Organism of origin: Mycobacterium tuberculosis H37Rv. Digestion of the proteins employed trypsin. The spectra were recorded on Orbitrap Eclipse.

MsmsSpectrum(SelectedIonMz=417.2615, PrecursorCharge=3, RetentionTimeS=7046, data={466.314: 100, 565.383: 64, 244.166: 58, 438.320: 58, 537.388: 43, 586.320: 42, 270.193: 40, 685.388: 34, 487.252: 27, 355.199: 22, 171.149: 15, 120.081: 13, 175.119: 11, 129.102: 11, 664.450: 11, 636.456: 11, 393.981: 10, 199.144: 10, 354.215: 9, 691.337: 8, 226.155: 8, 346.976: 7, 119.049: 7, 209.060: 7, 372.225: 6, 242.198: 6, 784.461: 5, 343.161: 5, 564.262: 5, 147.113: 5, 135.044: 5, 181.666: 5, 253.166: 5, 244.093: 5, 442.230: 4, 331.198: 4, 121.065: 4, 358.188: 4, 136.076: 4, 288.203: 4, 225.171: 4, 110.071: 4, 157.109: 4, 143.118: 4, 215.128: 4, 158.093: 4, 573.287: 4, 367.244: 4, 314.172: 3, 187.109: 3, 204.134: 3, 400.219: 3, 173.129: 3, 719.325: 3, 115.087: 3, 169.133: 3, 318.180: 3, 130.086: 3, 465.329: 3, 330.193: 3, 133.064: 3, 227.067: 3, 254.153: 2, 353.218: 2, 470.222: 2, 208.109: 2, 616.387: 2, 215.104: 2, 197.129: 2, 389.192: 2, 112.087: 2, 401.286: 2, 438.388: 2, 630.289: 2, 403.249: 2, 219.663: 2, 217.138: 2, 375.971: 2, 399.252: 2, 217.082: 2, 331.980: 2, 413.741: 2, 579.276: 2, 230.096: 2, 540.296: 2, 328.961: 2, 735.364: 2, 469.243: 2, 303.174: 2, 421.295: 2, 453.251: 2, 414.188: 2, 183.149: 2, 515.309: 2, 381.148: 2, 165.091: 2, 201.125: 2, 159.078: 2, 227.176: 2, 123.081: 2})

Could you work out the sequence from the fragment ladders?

For precursor m/z 417.2615 and charge 3+: neutral mass 1248.763 Da.

y series, read from the C-terminus, beginning at water plus a proton (19.018):
y1 147.113: +128.095 = K
y2 244.166: +97.053 = P
y3 372.225: +128.059 = Q
y4 487.252: +115.027 = D
y5 586.320: +99.068 = V
y6 685.388: +99.068 = V
y7 784.461: +99.073 = V
Step from the final y ion to the whole peptide (MH+): 465.31 = an unresolved gap

b ladder, read from the N-terminal end, beginning with a proton (1.007):
b2 270.193: +269.186 = possibly L/I + R (order not shown)
b3 367.244: +97.051 = P
b4 466.314: +99.070 = V
b5 565.383: +99.069 = V
b6 664.450: +99.067 = V

Result: <269.186>PVVVVDQPK, incomplete where a mass is shown.

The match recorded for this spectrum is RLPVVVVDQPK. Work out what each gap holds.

269.186 = RL (calculated 269.185)
Whole peptide: calculated 1248.755 Da, measured 1248.763.

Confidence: 0.99
Peak identities:
ion	m/z
imm(R-NH3)	112.087
y1-H2O	129.102
y1-NH3	130.086
y1	147.113
internal PV-CO	169.133
internal VV-CO	171.149
b3-H2O++	175.119
internal VD-CO	187.109
internal PV	197.129
internal VV	199.144
internal VD	215.104
y2-H2O	226.155
a2	242.198
internal DQ	244.093
y2	244.166
b2-NH3	253.166
b2	270.193
internal VVD	314.172
internal VDQ	343.161
y3-H2O	354.215
y3-NH3	355.199
b3	367.244
y3	372.225
a4	438.320
internal VVDQ	442.230
b4	466.314
y4-H2O	469.243
y4-NH3	470.222
y4	487.252
a5	537.388
b5	565.383
y5	586.320
a6	636.456
b6	664.450
y6	685.388
y7	784.461